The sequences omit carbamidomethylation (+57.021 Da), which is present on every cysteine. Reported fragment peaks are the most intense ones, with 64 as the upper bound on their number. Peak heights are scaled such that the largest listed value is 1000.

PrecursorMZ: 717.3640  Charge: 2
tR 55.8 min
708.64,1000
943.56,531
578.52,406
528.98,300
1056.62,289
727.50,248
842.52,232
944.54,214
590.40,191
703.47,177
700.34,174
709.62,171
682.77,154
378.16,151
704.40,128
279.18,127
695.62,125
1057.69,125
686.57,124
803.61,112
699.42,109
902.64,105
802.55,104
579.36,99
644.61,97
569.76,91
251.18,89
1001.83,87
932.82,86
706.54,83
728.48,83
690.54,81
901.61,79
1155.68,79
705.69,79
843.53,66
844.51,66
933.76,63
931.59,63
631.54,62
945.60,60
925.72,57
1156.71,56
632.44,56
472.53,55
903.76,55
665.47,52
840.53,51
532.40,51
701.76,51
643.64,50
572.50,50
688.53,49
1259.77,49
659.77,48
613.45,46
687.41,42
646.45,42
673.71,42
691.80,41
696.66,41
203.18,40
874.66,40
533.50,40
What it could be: {"FMVITDHSQSLR": "high"}
Modifications: none
Molecular formula: C62H100N18O19S
Calculated mass: 1432.7133 Da
Share of listed intensity explained: 57%
Bond coverage: 8 of 11
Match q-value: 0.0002
Precursor neutral mass: 1432.713 Da
Order taken from the database: F1-M2, Q9-L11
Peak labels:
708.64,1000 [precursor-H2O++]
943.56,531 [y8]
578.52,406 [y10++]
528.98,300 [y9++]
1056.62,289 [y9]
727.50,248 [y6]
842.52,232 [y7]
944.54,214 [y8 iso1]
590.40,191 [y5]
703.47,177 [unknown]
700.34,174 [unknown]
709.62,171 [unknown]
682.77,154 [unknown]
378.16,151 [b3]
704.40,128 [unknown]
279.18,127 [b2]
695.62,125 [unknown]
1057.69,125 [y9 iso1]
686.57,124 [unknown]
803.61,112 [unknown]
699.42,109 [unknown]
902.64,105 [unknown]
802.55,104 [unknown]
579.36,99 [unknown]
644.61,97 [unknown]
569.76,91 [unknown]
251.18,89 [a2]
1001.83,87 [unknown]
932.82,86 [unknown]
706.54,83 [unknown]
728.48,83 [y6 iso1]
690.54,81 [unknown]
901.61,79 [unknown]
1155.68,79 [y10]
705.69,79 [unknown]
843.53,66 [y7 iso1]
844.51,66 [b7]
933.76,63 [unknown]
931.59,63 [b8]
631.54,62 [unknown]
945.60,60 [unknown]
925.72,57 [unknown]
1156.71,56 [y10 iso1]
632.44,56 [unknown]
472.53,55 [y8++]
903.76,55 [unknown]
665.47,52 [unknown]
840.53,51 [unknown]
532.40,51 [unknown]
701.76,51 [unknown]
643.64,50 [unknown]
572.50,50 [y5-H2O]
688.53,49 [unknown]
1259.77,49 [b11]
659.77,48 [unknown]
613.45,46 [unknown]
687.41,42 [unknown]
646.45,42 [unknown]
673.71,42 [unknown]
691.80,41 [unknown]
696.66,41 [unknown]
203.18,40 [unknown]
874.66,40 [unknown]
533.50,40 [unknown]

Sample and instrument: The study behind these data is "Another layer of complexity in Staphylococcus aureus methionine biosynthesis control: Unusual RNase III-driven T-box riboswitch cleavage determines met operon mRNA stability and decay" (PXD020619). The sample under study is from Staphylococcus aureus subsp. aureus str. Newman. Experimental condition: strain: Newman; material: cells; medium: chemically defined medium without methionine; treatment: methionine addition after methionine deprivation; dose: 10 mM methionine; time: 60 min after methionine addition; method: Orbitrap Elite, label-free. Proteolysis: trypsin. The technique used to fragment the peptides was CID. Expect fragment mass errors of up to 0.5 m/z.